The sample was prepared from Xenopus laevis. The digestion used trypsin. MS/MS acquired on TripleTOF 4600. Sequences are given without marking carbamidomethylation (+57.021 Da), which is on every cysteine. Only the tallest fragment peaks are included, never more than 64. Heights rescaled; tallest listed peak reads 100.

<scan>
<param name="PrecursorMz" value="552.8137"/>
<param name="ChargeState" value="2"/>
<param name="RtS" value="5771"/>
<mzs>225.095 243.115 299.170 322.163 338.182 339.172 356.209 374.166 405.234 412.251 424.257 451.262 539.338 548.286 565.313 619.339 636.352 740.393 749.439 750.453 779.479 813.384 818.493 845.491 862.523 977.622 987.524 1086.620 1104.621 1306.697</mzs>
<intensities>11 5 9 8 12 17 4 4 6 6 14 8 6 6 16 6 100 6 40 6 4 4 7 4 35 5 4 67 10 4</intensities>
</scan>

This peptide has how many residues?
Number of residues: 9.

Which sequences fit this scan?
#1 QNLLANLYR (prob. 99%)

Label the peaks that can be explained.
243.12 b2 | 338.18 y2 | 339.17 b3-NH3 | 451.26 y3 | 548.29 y4-NH3 | 565.31 y4 | 636.35 y5 | 749.44 y6 | 845.49 y7-NH3 | 862.52 y7 | 1104.62 prec

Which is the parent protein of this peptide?
Mannosyl-oligosaccharide glucosidase (mogs.L, B1WBB6), residues 778 to 786; number of other genes with the same peptide: 2.

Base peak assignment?
The signal at m/z 636.352 corresponds to y5, namely the last 5 residues (ANLYR), charge 1+.

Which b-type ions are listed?
b2.